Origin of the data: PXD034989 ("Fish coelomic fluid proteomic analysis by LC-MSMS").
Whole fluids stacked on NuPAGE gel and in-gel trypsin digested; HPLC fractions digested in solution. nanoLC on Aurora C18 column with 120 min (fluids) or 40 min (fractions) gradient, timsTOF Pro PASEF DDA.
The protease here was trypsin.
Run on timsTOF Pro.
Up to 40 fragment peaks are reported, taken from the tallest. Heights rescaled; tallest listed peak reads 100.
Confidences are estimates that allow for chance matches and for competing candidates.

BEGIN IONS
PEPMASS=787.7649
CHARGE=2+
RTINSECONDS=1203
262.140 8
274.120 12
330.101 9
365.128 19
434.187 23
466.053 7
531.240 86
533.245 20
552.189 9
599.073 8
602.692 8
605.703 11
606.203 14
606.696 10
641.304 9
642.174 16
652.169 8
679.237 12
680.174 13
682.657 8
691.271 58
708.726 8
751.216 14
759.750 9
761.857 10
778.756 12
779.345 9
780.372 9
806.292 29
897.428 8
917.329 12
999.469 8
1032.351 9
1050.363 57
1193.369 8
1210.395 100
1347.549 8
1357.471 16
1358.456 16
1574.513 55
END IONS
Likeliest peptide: GC[Carbamidomethyl]FC[Carbamidomethyl]DEDC[Carbamidomethyl]PGDDK
How sure: confident
Lower-ranked matches: -
Molecular formula: C60H87N17O27S3 | Monoisotopic mass: 1573.5119 Da | Precursor mass error: +2.1 ppm | Cleavages seen: 8 of 12 | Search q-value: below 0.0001 | Measured neutral mass: 1573.515 Da | Stretches of unproven order: G1-C2, D5-E6, G10-D11, D12-K13
Labelled peaks:
mz,ion
262.140,y2
365.128,b3
434.187,y4
531.240,y5
605.703,y10++
606.203,y10++ 13C
679.237,y11++
691.271,y6
751.216,b6-H2O
778.756,p-H2O++
806.292,y7
917.329,y8-H2O
1032.351,y9-H2O
1050.363,y9
1193.369,y10-NH3
1210.395,y10
1357.471,y11
1574.513,p